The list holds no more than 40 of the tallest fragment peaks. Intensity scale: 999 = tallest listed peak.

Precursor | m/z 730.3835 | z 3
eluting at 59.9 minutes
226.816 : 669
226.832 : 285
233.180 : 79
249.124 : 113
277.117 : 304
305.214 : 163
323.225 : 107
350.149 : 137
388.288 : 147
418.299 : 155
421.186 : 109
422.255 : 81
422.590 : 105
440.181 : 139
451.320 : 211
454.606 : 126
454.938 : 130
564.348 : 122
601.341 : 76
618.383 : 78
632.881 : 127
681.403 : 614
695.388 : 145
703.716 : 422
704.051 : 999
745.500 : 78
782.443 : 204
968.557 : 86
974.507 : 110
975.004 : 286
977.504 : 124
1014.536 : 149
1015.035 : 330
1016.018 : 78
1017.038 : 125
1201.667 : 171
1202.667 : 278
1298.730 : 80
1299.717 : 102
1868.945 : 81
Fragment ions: a2 249.124 | b2 277.117 | intact tag 305.214 | internal YWA 421.186 | b3 440.181 | y1 451.320 | y4^2 564.348 | y5^2 632.881 | y6^2 681.403 | y3 695.388 | y8^2 782.443
Possible identities: {"FEYWAMPHK(tmtpro)DEK(tmtpro)": "99%"}
Formula: C90[13C]14H151N19[15N]4O26S | Calculated monoisotopic mass: 2188.1272 Da | Mass error: +0.7 ppm | Intensity explained: 28% | Bond coverage: 8 of 11 | Observed mass: 2188.129 Da

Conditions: Peptides were produced with trypsin as the protease. The instrument in this experiment was Orbitrap Fusion Lumos.